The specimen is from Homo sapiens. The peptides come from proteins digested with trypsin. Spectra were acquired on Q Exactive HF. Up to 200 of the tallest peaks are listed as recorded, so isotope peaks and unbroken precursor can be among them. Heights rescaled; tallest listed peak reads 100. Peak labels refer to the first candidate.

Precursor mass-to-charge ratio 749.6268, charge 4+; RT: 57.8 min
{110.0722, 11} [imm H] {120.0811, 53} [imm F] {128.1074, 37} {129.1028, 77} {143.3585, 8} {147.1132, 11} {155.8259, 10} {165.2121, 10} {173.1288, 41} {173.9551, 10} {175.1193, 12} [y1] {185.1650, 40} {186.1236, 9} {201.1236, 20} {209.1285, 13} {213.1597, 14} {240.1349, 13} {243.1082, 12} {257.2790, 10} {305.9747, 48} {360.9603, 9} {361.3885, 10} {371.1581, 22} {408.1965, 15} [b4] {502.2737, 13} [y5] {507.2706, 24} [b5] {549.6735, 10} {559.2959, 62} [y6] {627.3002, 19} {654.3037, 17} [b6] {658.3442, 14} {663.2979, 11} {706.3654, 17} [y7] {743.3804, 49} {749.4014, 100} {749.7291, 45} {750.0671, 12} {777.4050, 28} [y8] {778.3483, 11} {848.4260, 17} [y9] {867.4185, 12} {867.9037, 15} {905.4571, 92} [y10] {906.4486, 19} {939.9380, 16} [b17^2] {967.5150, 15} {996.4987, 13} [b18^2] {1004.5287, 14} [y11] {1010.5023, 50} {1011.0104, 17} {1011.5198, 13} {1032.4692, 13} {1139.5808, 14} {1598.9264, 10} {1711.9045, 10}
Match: NHGVVM(ox)PDANKENTLNQLVGAAFGAAGQR (90%)
Molecular formula: C126H203N41O42S
Calculated monoisotopic mass: 2994.4730 Da
Precursor error: +1.7 ppm
Bonds covered: 12 of 28
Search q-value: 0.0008
Protein match: Methylmalonate-semialdehyde/malonate-semialdehyde dehydrogenase [acylating], mitochondrial (ALDH6A1, Q02252)
Protein's organism: Homo sapiens
Measured neutral mass: 2994.478 Da
Residues whose order the peaks leave open: N1-V4, P7-Q17, A25-Q28